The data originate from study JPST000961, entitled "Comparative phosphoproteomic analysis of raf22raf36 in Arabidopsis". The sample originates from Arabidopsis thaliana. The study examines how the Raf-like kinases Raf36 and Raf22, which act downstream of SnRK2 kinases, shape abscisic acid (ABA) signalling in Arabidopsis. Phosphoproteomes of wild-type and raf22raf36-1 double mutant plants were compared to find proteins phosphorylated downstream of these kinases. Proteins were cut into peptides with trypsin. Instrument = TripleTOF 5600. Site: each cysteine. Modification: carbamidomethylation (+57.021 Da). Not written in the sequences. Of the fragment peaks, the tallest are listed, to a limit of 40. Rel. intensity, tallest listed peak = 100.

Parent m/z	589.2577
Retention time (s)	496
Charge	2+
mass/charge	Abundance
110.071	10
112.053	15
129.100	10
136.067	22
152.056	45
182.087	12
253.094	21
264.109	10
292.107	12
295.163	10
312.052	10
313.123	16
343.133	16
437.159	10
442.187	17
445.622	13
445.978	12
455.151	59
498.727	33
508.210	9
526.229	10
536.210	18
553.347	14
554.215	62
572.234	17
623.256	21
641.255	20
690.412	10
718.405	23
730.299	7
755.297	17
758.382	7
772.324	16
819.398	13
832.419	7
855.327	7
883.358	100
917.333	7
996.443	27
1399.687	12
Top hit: DHSDVSNQLY [almost certain]
Modified residues: none; Chemical formula: C49H72N14O20; Calculated mass: 1176.5047 Da; Precursor mass error: -3.3 ppm; Explained intensity: 52%; Cleavages seen: 7 of 9; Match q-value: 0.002; Peptide ends: one end was not made by the enzyme; Order not fixed by the main ion series: D1-H2, S3-D4
Identified fragments: 110.071 -> imm H | 253.094 -> b2 | 295.163 -> y2 | 442.187 -> b8(2+) | 455.151 -> b4 | 498.727 -> b9(2+) | 526.229 -> a5 | 536.210 -> b5-H2O | 554.215 -> b5 | 641.255 -> b6 | 755.297 -> b7 | 883.358 -> b8 | 996.443 -> b9